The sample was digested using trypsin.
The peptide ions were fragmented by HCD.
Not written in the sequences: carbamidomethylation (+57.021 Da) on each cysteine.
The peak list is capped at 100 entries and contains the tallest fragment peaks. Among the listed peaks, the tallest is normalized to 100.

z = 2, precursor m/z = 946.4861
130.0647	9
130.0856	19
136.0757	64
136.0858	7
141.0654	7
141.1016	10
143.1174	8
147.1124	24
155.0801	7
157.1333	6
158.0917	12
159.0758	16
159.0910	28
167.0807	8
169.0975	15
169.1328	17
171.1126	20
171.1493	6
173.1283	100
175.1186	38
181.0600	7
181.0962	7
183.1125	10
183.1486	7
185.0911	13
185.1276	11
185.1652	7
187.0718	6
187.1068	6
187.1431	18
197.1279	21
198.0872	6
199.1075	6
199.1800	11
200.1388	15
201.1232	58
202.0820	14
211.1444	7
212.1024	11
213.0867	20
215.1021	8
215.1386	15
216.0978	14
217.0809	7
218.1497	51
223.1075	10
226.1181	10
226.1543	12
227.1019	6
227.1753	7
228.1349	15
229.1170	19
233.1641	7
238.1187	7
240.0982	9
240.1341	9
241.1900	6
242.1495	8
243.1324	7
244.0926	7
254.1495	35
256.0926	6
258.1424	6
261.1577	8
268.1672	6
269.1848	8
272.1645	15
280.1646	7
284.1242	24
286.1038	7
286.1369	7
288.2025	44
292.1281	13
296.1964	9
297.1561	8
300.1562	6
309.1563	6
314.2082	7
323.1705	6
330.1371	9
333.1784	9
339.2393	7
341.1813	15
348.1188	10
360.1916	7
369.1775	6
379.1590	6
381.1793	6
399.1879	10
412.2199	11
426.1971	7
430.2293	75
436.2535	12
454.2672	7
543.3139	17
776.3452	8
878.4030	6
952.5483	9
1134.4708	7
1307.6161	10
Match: SIIGTIGDVDSYQLPDAK, 90%
PTMs: none | Theoretical neutral mass: 1890.9575 Da | Share of listed intensity explained: 37% | Backbone bonds with an ion: 8 of 17 | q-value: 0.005 | Observed mass: 1890.958 Da | Order not fixed by the main ion series: S1-I2, G4-I6, G7-Q13
Annotation: 130.0856 -> y_1-NH3; 136.0757 -> Y immonium; 147.1124 -> y_1; 173.1283 -> a_2; 183.1125 -> b_2-H2O; 200.1388 -> y_2-H2O; 201.1232 -> b_2; 218.1497 -> y_2; 284.1242 -> int PDA; 296.1964 -> b_3-H2O; 314.2082 -> b_3; 333.1784 -> y_3; 379.1590 -> int SYQ; 412.2199 -> y_4-H2O; 430.2293 -> y_4; 454.2672 -> b_5-H2O; 543.3139 -> y_5; 1307.6161 -> y_12